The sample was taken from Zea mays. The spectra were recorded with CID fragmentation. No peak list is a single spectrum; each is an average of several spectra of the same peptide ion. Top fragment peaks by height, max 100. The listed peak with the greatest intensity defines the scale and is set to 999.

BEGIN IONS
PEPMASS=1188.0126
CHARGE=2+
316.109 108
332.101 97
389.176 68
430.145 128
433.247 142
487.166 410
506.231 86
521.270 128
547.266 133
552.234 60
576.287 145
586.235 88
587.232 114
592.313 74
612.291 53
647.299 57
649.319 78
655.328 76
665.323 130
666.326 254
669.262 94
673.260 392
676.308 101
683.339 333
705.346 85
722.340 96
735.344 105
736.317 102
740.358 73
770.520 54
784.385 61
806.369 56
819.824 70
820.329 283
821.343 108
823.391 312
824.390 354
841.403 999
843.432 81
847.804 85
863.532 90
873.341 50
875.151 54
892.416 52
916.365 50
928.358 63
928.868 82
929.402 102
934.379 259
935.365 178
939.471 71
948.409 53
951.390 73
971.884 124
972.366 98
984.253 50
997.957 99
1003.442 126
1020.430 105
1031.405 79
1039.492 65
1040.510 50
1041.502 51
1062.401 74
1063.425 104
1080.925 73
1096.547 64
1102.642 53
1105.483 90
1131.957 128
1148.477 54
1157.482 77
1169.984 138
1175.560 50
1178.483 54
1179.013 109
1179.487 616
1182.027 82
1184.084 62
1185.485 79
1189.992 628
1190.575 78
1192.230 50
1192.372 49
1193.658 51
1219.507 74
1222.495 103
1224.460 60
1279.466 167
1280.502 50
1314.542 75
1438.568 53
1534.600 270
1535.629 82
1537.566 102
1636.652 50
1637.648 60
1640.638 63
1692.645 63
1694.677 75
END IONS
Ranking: {"ITFASYGTPTGGC[Carbamidomethyl]QNFSVGNC[Carbamidomethyl]H": "99%"}
Modified residues: carbamidomethylation on C13 and carbamidomethylation on C21
Calculated monoisotopic mass: 2374.0107 Da
Share of listed intensity explained: 48%
Bonds covered: 17 of 21
Stretches of unproven order: I1-T2, F3-A4, P9-T10, C21-H22
Labelled peaks: 316.109 = y2 | 332.101 = internal GNC[Carbamidomethyl] | 430.145 = y3 | 433.247 = b4 | 487.166 = y4 | 586.235 = y5 | 665.323 = b6-18 | 673.260 = y6 | 683.339 = b6 | 722.340 = b7-18 | 740.358 = b7 | 820.329 = y7 | 821.343 = y7 isotope | 823.391 = b8-18 | 841.403 = b8 | 916.365 = y8-18 | 928.358 = y17^2 | 928.868 = y17^2 isotope | 934.379 = y8 | 971.884 = y18^2 | 1039.492 = b10 | 1040.510 = b10 isotope | 1041.502 = b10 2nd isotope | 1062.401 = y9 | 1080.925 = y20^2 | 1096.547 = b11 | 1179.013 = precursor-18^2 | 1179.487 = precursor-17^2 | 1222.495 = y10 | 1279.466 = y11 | 1534.600 = y14 | 1692.645 = y16